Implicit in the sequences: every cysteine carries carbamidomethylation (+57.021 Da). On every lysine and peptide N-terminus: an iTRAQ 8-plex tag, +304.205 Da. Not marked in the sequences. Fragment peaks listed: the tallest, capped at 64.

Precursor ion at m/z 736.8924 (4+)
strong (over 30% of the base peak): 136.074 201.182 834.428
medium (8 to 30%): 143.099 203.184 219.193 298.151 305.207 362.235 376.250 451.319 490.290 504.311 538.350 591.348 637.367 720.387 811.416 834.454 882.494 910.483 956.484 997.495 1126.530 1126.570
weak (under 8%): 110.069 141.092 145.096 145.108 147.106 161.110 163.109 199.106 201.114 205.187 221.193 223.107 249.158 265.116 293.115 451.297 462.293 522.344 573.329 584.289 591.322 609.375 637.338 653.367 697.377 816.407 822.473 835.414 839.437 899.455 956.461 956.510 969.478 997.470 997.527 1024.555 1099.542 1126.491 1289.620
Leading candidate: GQFFDGVGTAQYKDEELK
Estimated confidence: 0.90
Other possibilities: n/a
Precursor error: -11.6 ppm | Backbone bonds with an ion: 8 of 17 | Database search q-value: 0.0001 | Precursor neutral mass: 2943.540 Da
Fragment annotation:
| m/z | ion |
|---|---|
| 451.319 | y1 |
| 822.473 | y4 |
| 362.235 | b1 |
| 490.290 | b2 |
| 637.367 | b3 |
| 899.455 | b5 |
| 956.484 | b6 |
| 1126.570 | b15 2+ |
| 462.293 | a2 |
| 609.375 | a3 |
| 136.074 | immonium Y |

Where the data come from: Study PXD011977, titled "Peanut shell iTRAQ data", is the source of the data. The sample was sourced from Arachis hypogaea. Experimental condition: run type: fraction series; material: shell; extract: high-pH reversed-phase peptide fraction; itraq channels: mixed treatment conditions. Proteolysis: trypsin. Run on TripleTOF 5600.